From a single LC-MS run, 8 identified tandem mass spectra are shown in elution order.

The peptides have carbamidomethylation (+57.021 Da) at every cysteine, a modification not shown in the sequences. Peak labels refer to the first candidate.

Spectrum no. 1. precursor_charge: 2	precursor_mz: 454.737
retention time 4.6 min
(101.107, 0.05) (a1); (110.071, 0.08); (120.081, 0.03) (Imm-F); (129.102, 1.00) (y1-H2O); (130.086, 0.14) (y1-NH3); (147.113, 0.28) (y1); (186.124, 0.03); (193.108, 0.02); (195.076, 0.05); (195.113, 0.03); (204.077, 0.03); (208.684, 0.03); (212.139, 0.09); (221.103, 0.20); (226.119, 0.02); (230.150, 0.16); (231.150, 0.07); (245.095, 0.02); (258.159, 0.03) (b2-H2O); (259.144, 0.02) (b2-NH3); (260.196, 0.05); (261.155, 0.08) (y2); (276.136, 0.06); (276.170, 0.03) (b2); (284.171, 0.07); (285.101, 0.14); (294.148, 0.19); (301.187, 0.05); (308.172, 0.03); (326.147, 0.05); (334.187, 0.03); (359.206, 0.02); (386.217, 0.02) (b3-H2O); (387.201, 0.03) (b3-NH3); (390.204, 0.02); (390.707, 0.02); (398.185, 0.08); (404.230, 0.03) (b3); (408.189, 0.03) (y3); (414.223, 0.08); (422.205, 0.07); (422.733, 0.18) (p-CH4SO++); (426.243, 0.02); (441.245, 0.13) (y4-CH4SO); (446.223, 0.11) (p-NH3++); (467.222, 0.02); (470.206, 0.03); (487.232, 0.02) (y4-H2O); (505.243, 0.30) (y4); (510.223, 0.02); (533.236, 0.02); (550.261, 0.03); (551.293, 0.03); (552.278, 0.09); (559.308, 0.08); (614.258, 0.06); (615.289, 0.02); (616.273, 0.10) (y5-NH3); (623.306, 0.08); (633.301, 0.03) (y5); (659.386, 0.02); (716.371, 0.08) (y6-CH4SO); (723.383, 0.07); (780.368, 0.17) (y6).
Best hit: KFQPM(+15.99)NK
Assignment confidence: 0.99
Backbone bonds with an ion: 6 of 6 | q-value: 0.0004 | Neutral mass: 907.459 Da

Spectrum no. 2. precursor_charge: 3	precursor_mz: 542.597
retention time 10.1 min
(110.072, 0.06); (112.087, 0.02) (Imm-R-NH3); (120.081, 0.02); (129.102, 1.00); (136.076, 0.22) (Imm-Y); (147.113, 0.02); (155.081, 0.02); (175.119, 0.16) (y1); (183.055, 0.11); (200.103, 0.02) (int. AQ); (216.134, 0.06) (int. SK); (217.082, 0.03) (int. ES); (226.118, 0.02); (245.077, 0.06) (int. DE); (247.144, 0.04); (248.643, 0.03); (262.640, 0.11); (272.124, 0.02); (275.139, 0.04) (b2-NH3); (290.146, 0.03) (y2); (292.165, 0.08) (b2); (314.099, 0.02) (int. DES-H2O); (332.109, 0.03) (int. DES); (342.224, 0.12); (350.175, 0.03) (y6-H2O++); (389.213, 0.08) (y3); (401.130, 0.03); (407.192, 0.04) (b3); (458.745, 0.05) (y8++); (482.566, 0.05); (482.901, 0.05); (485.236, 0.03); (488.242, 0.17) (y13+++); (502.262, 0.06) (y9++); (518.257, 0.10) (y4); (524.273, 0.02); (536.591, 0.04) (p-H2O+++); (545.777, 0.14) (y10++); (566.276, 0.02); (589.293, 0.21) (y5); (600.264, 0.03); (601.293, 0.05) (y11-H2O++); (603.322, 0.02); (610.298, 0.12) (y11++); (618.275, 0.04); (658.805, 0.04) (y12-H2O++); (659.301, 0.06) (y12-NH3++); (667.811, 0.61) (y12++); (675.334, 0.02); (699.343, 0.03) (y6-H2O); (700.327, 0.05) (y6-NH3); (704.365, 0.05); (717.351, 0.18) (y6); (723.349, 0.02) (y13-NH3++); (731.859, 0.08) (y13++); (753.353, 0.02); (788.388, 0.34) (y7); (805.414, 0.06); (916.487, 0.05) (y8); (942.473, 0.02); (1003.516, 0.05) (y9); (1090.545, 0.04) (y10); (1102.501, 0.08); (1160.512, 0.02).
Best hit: YKDESSKAQAEVDR
Assignment confidence: 0.99
Backbone bonds with an ion: 13 of 13 | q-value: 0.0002 | Neutral mass: 1624.769 Da

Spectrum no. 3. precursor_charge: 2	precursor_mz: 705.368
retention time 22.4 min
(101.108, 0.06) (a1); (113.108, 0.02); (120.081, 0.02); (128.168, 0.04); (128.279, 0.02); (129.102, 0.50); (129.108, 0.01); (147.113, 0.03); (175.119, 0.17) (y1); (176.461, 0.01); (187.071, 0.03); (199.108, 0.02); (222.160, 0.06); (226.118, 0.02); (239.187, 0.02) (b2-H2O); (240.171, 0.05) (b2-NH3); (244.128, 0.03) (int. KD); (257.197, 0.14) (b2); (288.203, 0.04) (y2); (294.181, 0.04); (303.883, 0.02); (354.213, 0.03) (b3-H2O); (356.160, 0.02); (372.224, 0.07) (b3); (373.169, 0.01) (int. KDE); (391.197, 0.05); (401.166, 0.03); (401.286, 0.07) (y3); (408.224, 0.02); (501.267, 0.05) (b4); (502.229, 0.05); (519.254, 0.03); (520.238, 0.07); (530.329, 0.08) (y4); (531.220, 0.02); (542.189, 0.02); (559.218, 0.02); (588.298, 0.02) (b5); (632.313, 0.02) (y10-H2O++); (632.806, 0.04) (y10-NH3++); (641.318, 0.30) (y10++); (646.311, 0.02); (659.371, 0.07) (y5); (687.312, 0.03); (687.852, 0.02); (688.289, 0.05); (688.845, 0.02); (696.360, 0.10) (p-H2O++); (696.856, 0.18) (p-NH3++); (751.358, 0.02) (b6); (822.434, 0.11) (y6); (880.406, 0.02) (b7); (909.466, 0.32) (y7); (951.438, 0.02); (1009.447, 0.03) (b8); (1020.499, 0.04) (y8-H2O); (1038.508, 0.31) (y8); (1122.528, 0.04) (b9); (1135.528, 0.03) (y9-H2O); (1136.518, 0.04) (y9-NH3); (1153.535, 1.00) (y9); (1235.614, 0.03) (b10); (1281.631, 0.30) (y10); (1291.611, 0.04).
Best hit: KKDESYEELLR
Assignment confidence: 0.99
Backbone bonds with an ion: 10 of 10 | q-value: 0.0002 | Neutral mass: 1408.721 Da

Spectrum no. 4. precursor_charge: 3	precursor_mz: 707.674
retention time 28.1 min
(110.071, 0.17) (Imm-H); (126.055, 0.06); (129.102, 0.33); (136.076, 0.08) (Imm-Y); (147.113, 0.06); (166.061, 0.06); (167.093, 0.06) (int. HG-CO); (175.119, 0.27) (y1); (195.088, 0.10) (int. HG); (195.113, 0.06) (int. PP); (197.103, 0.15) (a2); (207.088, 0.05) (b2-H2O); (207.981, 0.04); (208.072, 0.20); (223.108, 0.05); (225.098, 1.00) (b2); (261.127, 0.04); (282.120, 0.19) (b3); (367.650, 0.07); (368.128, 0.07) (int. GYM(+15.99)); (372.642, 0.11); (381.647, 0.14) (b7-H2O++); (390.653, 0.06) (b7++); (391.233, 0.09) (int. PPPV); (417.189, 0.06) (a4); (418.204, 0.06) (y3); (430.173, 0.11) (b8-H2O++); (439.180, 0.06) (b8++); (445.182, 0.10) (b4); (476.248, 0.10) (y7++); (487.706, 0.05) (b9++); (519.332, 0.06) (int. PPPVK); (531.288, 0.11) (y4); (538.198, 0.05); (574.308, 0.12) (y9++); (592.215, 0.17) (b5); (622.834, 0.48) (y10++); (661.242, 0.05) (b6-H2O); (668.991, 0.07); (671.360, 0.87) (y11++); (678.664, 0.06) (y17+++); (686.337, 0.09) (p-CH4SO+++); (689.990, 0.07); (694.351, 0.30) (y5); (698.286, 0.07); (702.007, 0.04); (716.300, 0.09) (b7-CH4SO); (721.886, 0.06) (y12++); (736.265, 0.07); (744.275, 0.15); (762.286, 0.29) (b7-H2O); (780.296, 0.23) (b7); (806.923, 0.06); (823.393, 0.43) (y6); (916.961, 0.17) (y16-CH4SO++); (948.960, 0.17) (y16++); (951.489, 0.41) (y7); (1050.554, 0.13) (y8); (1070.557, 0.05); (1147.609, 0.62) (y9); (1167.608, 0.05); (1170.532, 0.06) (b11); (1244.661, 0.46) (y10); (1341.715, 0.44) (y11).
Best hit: SHGYM(+15.99)STPPPVKEYLQDR
Assignment confidence: 0.99
Backbone bonds with an ion: 16 of 17 | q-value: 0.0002 | Neutral mass: 2120.000 Da

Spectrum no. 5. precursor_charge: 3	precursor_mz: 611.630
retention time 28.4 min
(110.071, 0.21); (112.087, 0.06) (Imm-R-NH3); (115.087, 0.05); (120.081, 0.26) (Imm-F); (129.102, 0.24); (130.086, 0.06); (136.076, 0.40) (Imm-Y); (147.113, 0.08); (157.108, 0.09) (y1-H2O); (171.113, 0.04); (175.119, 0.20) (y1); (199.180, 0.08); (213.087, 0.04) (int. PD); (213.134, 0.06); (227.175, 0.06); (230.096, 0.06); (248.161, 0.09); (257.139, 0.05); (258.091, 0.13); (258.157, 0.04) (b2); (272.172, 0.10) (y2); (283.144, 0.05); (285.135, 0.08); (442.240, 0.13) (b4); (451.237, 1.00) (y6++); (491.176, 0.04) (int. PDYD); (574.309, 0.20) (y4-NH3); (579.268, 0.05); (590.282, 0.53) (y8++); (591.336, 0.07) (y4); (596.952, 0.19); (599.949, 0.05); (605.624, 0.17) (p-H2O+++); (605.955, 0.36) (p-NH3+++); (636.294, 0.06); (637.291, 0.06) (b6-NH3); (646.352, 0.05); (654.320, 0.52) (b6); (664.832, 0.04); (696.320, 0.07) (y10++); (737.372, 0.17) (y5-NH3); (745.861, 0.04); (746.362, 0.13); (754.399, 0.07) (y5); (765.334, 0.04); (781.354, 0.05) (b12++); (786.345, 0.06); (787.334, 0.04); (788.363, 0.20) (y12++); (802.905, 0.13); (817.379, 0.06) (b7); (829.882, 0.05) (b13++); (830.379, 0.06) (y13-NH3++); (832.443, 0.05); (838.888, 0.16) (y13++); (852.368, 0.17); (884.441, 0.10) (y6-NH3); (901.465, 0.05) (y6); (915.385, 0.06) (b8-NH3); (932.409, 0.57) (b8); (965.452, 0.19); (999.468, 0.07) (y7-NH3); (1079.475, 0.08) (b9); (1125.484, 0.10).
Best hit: RTPSPDYDFYYRPR
Assignment confidence: 0.99
Backbone bonds with an ion: 10 of 13 | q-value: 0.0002 | Neutral mass: 1831.868 Da

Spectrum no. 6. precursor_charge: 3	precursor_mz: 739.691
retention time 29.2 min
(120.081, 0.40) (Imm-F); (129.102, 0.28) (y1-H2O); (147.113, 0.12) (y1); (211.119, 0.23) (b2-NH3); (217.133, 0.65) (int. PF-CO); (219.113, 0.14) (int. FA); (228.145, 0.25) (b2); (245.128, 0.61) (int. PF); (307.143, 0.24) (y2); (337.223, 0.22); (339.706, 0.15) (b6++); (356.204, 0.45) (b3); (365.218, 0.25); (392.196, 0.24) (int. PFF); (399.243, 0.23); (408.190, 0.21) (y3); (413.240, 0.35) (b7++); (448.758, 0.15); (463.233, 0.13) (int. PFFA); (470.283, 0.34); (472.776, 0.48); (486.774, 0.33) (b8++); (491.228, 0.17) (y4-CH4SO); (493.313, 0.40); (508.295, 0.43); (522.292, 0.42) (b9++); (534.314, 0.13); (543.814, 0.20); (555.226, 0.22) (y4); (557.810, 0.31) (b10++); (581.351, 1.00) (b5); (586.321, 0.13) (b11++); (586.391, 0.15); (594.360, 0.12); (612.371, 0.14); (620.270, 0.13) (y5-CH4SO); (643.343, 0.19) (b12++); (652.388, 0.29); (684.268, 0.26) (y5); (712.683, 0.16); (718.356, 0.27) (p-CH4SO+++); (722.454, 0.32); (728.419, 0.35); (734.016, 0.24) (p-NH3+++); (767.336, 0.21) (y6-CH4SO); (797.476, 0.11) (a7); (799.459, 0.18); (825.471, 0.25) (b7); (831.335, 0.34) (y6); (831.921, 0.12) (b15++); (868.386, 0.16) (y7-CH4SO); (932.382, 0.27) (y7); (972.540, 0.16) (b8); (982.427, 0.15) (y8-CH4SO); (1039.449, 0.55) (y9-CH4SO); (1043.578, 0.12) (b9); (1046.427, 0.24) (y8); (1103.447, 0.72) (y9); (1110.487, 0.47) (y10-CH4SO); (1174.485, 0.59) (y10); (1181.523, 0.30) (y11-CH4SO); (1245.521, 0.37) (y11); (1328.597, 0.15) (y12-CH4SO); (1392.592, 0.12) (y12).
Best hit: ARQPKPFFAAGNTFEM(+15.99)TCK
Assignment confidence: 0.99
Backbone bonds with an ion: 16 of 18 | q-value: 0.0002 | Neutral mass: 2216.051 Da

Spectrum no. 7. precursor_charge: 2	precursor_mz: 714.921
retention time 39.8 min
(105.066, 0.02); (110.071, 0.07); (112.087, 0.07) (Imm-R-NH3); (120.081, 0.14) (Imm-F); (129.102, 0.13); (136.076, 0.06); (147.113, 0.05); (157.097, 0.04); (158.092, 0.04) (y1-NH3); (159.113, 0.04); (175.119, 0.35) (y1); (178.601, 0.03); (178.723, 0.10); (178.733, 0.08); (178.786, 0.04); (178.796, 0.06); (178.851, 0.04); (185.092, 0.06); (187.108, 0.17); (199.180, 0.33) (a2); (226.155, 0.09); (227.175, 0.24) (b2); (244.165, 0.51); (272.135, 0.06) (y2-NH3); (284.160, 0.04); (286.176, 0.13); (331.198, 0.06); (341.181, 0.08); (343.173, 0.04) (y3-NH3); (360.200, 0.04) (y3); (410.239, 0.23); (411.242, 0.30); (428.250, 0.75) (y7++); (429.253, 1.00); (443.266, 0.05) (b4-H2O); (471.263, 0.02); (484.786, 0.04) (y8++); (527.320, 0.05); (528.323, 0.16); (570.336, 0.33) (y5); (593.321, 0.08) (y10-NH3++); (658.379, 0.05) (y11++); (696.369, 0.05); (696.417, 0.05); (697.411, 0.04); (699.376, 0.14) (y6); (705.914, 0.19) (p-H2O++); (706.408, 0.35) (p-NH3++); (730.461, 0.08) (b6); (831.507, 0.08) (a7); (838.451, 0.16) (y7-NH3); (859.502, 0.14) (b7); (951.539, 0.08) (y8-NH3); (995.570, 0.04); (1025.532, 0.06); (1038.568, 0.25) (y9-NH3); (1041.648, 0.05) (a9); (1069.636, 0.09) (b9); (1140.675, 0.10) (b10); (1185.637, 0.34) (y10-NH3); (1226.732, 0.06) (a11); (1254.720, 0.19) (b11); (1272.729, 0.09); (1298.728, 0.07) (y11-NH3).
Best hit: ILFSIREPIANR
Assignment confidence: 0.99
Backbone bonds with an ion: 9 of 11 | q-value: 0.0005 | Neutral mass: 1427.827 Da

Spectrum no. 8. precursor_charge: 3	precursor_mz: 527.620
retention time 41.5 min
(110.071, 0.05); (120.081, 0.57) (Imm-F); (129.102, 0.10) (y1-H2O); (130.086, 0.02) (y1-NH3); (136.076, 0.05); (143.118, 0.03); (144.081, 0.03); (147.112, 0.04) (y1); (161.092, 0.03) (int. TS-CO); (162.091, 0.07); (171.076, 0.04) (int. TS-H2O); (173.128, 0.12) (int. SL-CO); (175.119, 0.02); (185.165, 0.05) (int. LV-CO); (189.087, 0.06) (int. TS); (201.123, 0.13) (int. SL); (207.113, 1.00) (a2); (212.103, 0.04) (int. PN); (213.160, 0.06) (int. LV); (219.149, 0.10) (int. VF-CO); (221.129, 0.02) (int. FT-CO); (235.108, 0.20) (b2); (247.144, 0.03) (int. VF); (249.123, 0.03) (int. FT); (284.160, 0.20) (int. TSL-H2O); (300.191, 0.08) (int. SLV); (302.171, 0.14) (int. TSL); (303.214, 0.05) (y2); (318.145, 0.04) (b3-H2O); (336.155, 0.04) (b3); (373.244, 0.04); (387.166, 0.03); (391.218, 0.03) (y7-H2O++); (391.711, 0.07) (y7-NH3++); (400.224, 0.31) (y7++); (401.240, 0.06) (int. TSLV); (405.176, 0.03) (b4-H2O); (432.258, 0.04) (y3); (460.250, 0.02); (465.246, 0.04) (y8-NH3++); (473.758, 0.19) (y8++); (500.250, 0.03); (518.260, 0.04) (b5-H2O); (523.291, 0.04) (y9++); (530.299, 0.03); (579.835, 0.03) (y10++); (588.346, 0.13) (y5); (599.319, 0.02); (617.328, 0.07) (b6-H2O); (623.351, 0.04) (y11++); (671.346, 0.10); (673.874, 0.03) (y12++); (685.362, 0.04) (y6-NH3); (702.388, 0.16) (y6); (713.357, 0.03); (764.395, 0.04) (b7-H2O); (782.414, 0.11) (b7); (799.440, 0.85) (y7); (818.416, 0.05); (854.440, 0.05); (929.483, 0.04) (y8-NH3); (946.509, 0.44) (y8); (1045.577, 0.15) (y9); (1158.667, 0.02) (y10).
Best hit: SFTSLVFPNGVERK
Assignment confidence: 0.99
Backbone bonds with an ion: 11 of 13 | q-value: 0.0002 | Neutral mass: 1579.838 Da

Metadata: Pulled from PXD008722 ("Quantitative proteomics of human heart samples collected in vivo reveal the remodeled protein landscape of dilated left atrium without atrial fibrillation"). The sample derives from Homo sapiens. Experimental condition: material: right atrium biopsy; clinical group: mitral valve regurgitation; fraction: 6. Digestion: trypsin. These are HCD spectra acquired on Q Exactive.